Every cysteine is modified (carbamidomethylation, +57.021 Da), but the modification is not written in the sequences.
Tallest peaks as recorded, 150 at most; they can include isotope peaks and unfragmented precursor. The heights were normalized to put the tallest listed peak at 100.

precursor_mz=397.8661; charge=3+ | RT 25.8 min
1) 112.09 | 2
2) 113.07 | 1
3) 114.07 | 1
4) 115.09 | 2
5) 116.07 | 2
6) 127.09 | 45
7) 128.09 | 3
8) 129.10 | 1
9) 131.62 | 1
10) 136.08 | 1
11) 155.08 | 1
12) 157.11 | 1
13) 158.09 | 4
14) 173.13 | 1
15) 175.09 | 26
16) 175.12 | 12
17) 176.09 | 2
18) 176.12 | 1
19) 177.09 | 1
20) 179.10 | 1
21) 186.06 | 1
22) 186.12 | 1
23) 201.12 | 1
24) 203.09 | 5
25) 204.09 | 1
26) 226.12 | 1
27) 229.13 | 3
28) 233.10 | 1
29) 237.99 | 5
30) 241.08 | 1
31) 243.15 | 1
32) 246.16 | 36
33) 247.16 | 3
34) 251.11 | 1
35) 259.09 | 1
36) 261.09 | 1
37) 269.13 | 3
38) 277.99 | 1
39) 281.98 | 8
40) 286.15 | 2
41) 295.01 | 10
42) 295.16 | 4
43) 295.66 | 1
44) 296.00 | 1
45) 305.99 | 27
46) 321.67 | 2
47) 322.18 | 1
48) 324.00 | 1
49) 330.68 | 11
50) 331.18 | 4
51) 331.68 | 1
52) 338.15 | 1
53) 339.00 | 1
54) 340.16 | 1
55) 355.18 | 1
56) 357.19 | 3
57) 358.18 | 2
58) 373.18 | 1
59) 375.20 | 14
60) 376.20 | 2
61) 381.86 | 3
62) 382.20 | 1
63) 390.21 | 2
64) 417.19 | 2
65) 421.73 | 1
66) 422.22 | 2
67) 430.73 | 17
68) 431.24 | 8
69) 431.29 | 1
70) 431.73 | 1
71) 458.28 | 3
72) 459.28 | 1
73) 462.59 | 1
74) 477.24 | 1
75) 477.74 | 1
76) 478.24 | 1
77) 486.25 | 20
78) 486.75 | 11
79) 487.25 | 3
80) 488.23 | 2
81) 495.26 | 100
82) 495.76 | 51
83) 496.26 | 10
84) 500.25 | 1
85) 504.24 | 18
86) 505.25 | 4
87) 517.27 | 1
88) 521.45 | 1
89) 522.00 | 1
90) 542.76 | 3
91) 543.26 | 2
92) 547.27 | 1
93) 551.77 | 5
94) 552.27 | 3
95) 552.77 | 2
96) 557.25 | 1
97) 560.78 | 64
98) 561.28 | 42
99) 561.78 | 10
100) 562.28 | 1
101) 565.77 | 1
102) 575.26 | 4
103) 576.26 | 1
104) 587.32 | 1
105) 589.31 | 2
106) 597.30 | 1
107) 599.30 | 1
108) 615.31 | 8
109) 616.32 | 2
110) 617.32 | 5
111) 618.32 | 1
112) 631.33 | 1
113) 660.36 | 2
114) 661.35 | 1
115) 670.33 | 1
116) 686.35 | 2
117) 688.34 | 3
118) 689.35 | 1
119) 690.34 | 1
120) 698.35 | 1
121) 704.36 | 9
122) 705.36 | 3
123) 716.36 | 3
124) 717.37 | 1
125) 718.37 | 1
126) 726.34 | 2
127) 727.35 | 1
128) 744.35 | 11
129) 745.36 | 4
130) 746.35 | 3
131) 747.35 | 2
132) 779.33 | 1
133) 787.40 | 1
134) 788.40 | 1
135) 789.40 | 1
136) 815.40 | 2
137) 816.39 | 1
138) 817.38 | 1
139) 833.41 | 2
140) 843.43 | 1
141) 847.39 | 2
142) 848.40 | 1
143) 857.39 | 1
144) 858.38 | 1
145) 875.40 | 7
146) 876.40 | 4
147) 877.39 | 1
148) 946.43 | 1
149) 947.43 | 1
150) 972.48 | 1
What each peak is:
m/z 175.12: y1 +R
m/z 246.16: y2 +A
m/z 375.20: y3 +E
m/z 504.24: y4 +E
m/z 617.32: y5 +L
m/z 704.36: y6 +S
m/z 430.73: y7++ +R
m/z 495.26: y8++ +E
m/z 560.78: y9++ +M
m/z 203.09: b2 +AM
m/z 488.23: b4 +ER
m/z 575.26: b5 +S
m/z 688.34: b6 +L
m/z 817.38: b7 +E
m/z 946.43: b8 +E
m/z 157.11: y1-H2O
m/z 158.09: y1-NH3
m/z 229.13: y2-NH3
m/z 357.19: y3-H2O
m/z 179.10: y3-H2O++
m/z 686.35: y6-H2O
m/z 843.43: y7-NH3
m/z 421.73: y7-H2O++
m/z 422.22: y7-NH3++
m/z 972.48: y8-NH3
m/z 486.25: y8-H2O++
m/z 551.77: y9-H2O++
m/z 670.33: b6-H2O
m/z 175.09: a2
m/z 547.27: a5
m/z 660.36: a6
m/z 789.40: a7
m/z 173.13: int(SL-CO)
m/z 201.12: int(SL)
m/z 233.10: int(ME-CO)
m/z 241.08: int(EE-H2O)
m/z 259.09: int(EE)
m/z 261.09: int(ME)
m/z 286.15: int(ER)
m/z 355.18: int(ERS-H2O)
m/z 373.18: int(ERS)
m/z 417.19: int(MER)
m/z 112.09: immonium R-NH3
m/z 176.09: a2 isotope
m/z 176.12: y1 isotope
m/z 204.09: b2 isotope
m/z 247.16: y2 isotope
m/z 376.20: y3 isotope
m/z 431.24: y7++ isotope
m/z 431.73: y7++ 2nd isotope
m/z 486.75: y8-H2O++ isotope
m/z 487.25: y8-H2O++ 2nd isotope
m/z 495.76: y8++ isotope
m/z 496.26: y8++ 2nd isotope
m/z 505.25: y4 isotope
m/z 561.28: y9++ isotope
m/z 561.78: y9++ 2nd isotope
m/z 562.28: y9++ 3rd isotope
m/z 576.26: b5 isotope
m/z 618.32: y5 isotope
m/z 661.35: a6 isotope
m/z 689.35: b6 isotope
m/z 705.36: y6 isotope
m/z 947.43: b8 isotope
Suggested sequence: AMERSLEEAR, 99%
Chemical formula: C47H82N16O18S; Calculated mass: 1190.5714 Da; Precursor error: +4.3 ppm; Backbone bonds with an ion: 9 of 9; From protein: Homer protein homolog 3 (HOMER3, Q9NSC5); Order not shown by the fragments: none

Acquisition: Organism(s): Homo sapiens. Proteins were digested with trypsin. The data were collected using HCD fragmentation.